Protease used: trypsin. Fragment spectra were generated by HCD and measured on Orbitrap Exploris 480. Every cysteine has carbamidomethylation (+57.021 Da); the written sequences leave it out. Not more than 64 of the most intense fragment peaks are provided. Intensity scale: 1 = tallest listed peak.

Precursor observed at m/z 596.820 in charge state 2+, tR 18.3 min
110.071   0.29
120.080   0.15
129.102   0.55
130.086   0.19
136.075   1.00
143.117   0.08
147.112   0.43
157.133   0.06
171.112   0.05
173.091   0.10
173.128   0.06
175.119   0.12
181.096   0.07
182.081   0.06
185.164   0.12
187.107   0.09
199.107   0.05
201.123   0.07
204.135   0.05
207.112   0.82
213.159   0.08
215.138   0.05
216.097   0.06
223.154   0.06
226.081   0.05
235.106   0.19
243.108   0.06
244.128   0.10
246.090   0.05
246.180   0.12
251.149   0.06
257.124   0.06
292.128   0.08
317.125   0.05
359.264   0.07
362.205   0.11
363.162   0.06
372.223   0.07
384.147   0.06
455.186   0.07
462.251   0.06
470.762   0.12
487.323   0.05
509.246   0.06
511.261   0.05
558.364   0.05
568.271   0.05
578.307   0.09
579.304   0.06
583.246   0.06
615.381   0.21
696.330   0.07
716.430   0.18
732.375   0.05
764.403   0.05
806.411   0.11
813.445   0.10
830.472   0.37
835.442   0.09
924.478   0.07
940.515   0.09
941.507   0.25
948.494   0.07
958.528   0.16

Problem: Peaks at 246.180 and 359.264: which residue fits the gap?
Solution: The step is 113.084; leucine or isoleucine (L/I) has residue mass 113.084 and matches it.

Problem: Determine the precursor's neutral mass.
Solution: Using (m/z − 1.00728) × 2, the mass is 1191.625 Da.

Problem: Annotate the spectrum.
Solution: y1 +K at 147.11; y2 +V at 246.18; y3 +L at 359.26; y4 +Q at 487.32; y5 +A at 558.36; y6 +G at 615.38; y7 +T at 716.43; y8 +N at 830.47; y9 +Q at 958.53; b2 +AY at 235.11; b3 +Q at 363.16; y1-H2O at 129.10; y1-NH3 at 130.09; y8-NH3 at 813.45; y9-H2O at 940.52; y9-NH3 at 941.51; y9-H2O++ at 470.76; a2 at 207.11; internal-LV-CO at 185.16; internal-LV at 213.16; internal-NT at 216.10; internal-QN at 243.11; internal-GAQ at 257.12; internal-YQ at 292.13; imm. Y at 136.08

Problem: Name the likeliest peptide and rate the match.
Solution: AYQNTGAQLVK 99%

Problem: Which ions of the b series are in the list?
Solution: b2 and b3.